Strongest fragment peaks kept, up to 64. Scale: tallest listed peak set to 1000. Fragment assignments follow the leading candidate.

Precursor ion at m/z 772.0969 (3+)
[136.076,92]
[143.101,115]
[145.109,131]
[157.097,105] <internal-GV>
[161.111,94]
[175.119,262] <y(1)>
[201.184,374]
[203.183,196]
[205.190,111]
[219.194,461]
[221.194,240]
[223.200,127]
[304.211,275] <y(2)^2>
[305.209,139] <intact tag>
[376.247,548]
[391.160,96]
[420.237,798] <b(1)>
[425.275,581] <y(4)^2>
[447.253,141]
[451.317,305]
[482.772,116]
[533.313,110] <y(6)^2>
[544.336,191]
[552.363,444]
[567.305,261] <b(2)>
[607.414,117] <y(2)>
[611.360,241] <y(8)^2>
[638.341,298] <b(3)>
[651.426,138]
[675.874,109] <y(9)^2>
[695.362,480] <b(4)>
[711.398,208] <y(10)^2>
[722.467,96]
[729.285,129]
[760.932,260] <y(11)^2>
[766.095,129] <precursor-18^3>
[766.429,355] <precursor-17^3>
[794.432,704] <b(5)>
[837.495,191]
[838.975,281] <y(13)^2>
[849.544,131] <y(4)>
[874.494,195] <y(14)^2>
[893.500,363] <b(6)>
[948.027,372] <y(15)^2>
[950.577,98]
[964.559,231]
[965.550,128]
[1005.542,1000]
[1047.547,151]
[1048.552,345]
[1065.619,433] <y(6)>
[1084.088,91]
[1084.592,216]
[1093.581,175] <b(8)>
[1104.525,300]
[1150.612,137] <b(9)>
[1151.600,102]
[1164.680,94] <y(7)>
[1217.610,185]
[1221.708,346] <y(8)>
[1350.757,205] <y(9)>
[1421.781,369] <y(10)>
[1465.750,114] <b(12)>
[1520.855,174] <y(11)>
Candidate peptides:
1) [+304.2054]-DFAGVVAEGVTDIEK[+304.2054]R 99%
PTMs: an iTRAQ 8-plex tag on the N-terminus and an iTRAQ 8-plex tag on K15
Calculated monoisotopic mass: 2313.2790 Da
Mass error: -4.4 ppm
Matched intensity: 55%
Bond coverage: 13 of 15
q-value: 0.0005
Organism: Phaeodactylum tricornutum
Neutral mass: 2313.269 Da
Residues the ladder does not order: T11-D12, I13-E14

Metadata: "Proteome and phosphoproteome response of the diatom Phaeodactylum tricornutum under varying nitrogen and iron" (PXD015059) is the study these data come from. This one is from Phaeodactylum tricornutum. Sample details: material: cells. The sample was digested using trypsin. The mass spectrometer used for acquisition was LTQ Orbitrap Velos.